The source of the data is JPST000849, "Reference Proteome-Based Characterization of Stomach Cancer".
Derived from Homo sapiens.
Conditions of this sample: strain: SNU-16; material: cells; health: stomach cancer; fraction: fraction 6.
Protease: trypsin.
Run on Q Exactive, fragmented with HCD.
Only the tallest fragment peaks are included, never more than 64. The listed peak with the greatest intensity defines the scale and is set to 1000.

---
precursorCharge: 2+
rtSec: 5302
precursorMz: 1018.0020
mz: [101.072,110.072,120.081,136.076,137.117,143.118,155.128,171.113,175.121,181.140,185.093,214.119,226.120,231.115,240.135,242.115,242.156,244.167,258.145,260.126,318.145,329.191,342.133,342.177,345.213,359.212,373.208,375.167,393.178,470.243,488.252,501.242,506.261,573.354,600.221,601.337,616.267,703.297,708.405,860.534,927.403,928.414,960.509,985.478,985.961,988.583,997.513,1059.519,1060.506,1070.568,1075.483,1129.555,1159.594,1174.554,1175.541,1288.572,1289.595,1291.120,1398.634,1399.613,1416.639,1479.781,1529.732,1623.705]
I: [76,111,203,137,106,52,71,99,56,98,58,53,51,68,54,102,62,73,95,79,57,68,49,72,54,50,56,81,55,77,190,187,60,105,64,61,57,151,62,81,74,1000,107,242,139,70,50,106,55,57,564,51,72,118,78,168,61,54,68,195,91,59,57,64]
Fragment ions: 928.414 (y9); 1075.483 (y10); 120.081 (immonium F); 1399.613 (y13-NH3); 488.252 (b5-H2O); 501.242 (y5); 1288.572 (y12); 703.297 (y7); 1174.554 (y11); 960.509 (b9); 137.117 (y1-H2O); 171.113 (b2); 258.145 (b3); 1416.639 (y13); 101.072 (immonium Q); 342.177 (internal QNV); 155.128 (y1); 329.191 (y3); 1398.634 (y13-H2O); 242.156 (y2); 601.337 (b6-H2O); 506.261 (b5); 616.267 (y6); 1529.732 (y14); 393.178 (internal GSFT); 240.135 (b3-H2O); 214.119 (internal NV); 143.118 (a2); 226.120 (internal PQ)
Rank 1: IGSFTIQNVFPQSDGDSSK(+8.01) (0.99)
Theoretical neutral mass: 2033.9785 Da
Cleavages seen: 14 of 18
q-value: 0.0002
Protein match: Heat shock 70 kDa protein 4L (HSPA4L, O95757)
Precursor neutral mass: 2033.989 Da